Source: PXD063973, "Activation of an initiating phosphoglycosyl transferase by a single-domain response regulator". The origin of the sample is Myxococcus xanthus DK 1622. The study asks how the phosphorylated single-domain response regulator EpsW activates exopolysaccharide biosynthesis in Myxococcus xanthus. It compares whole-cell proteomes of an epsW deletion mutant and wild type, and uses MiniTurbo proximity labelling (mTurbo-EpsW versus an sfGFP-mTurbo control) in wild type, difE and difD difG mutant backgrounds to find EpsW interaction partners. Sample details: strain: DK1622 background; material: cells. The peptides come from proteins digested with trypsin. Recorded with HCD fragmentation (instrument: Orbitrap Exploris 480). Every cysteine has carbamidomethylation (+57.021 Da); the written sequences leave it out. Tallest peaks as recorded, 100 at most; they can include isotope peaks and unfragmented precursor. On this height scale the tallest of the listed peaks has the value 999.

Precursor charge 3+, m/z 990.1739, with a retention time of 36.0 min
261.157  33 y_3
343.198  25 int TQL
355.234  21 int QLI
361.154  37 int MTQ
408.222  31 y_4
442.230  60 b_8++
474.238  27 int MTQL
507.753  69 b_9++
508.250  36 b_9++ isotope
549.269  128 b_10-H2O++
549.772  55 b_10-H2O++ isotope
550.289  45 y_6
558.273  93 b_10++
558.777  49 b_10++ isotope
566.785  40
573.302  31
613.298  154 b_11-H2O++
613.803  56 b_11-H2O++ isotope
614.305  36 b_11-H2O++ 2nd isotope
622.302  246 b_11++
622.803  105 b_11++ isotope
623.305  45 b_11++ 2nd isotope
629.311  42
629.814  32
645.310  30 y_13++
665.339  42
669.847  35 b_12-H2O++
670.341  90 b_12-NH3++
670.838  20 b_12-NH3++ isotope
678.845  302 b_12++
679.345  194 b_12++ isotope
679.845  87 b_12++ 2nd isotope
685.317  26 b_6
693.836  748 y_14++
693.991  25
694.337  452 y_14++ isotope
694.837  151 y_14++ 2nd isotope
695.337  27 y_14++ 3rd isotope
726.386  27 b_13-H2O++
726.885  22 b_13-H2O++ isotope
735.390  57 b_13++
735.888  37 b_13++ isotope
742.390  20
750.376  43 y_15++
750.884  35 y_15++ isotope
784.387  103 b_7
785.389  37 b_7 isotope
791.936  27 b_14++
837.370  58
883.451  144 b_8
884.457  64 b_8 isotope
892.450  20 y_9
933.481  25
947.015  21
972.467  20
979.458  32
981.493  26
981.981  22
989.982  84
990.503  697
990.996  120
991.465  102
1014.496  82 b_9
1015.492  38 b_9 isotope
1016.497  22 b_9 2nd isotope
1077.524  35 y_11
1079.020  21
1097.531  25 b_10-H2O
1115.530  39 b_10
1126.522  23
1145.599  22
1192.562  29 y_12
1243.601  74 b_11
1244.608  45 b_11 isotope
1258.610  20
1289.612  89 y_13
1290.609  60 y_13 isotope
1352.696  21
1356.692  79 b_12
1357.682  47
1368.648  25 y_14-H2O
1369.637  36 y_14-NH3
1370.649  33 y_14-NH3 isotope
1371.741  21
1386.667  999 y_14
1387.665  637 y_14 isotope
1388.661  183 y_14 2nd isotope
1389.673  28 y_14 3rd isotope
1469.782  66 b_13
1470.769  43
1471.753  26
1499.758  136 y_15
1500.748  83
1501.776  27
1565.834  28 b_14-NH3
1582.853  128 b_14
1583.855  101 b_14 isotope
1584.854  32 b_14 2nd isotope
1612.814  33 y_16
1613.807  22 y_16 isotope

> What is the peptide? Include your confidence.
NPKDTEVVMTQLILPPDANNLDAAFGGK
Est. probability: 99%